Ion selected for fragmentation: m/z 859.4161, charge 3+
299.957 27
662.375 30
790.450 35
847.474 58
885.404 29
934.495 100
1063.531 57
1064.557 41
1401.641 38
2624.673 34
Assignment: YSEDRIGMVDYALESGGASVISTR (0.60)
Observed mass: 2575.226 Da
Matched peaks: y(6) = 662.375; y(8) = 790.450; y(9) = 847.474; y(10) = 934.495; y(11) = 1063.531; b(16)-NH3++ = 885.404

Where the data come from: The specimen is from Mus musculus. Proteolytic enzyme: trypsin. Peptides were fragmented with HCD and the spectra were recorded on Orbitrap Exploris 480.